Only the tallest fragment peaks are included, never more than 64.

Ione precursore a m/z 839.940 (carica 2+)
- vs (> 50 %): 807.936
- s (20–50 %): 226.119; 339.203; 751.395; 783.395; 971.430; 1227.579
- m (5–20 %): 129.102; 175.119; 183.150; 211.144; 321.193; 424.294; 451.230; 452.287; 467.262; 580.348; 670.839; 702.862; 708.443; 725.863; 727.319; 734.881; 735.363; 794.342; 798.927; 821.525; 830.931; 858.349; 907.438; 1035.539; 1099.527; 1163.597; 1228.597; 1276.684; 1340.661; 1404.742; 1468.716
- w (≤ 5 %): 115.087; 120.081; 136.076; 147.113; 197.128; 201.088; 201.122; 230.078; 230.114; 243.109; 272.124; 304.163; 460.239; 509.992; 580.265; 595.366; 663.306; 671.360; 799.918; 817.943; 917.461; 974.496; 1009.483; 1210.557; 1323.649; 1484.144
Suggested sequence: LPQIQKIMM[Oxidation]EFER - strong
Mods: oxidation on M9; Chemical formula: C74H123N19O21S2; Monoisotopic mass: 1677.8582 Da; From protein: Charged multivesicular body protein 2a (CHMP2A, O43633); Location: 119-131; Organism: Homo sapiens; Precursor neutral mass: 1677.865 Da; Order not fixed by the main ion series: none
Assigned peaks:
175.119 → y1 +R
304.163 → y2 +E
451.230 → y3 +F
580.265 → y4 +E
727.319 → y5 +M[Oxidation]
858.349 → y6 +M
971.430 → y7 +I
1099.527 → y8 +K
1227.579 → y9 +Q
1340.661 → y10 +I
670.839 → y10^2+
1468.716 → y11 +Q
783.395 → y12^2+ +P
211.144 → b2 +LP
339.203 → b3 +Q
452.287 → b4 +I
580.348 → b5 +Q
708.443 → b6 +K
821.525 → b7 +I
663.306 → y5-CH4SO
907.438 → y7-CH4SO
1210.557 → y9-NH3
1323.649 → y10-NH3
725.863 → y11-H2O^2+
751.395 → y12-CH4SO^2+
321.193 → b3-H2O
183.150 → a2
424.294 → a4
807.936 → p-CH4SO^2+
830.931 → p-H2O^2+
226.119 → int(PQ)
467.262 → int(PQIQ)
120.081 → immonium F

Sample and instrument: The sample was obtained from Homo sapiens. The protease used was trypsin. Fragmentation = HCD.